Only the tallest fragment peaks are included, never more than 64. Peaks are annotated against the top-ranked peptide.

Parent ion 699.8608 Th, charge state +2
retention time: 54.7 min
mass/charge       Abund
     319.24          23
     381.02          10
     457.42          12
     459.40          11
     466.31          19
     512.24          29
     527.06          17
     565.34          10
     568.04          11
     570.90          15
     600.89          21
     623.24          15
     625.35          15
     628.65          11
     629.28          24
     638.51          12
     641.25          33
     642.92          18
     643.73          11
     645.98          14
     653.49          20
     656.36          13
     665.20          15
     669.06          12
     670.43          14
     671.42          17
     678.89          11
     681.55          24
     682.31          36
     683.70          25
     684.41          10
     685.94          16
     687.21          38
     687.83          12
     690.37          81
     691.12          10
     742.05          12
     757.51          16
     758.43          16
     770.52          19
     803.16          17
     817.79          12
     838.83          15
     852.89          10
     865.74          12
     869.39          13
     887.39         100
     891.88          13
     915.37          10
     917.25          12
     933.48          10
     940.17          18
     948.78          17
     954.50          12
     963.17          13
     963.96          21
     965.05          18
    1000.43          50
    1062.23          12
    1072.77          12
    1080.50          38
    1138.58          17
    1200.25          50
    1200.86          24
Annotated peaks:
y3 +N[+0.9840]GK: 319.24
y4 +F: 466.31
y5 +Y: 629.28
y6 +E: 758.43
y7 +E: 887.39
y8 +I: 1000.43
y10 +SL: 1200.25
y10²⁺: 600.89
b5: 512.24
b6 +E: 641.25
b7 +E: 770.52
b8 +Y: 933.48
b9 +F: 1080.50
y7-H2O: 869.39
prec-H2O²⁺: 690.37
Peptide: VVSLIEEYFN[+0.9840]GK 0.90
Modifications: deamidation on N10
Chemical formula: C65H99N13O21
Precursor error: -0.6 ppm
Share of listed intensity explained: 41%
Cleavages seen: 7 of 11
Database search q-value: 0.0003
Neutral mass: 1397.707 Da

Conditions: Taxonomy: Verticillium longisporum. The protein sample was treated with trypsin for digestion. Spectra from LTQ Orbitrap Velos, fragmentation method CID. Expect fragment mass errors of up to 0.5 m/z.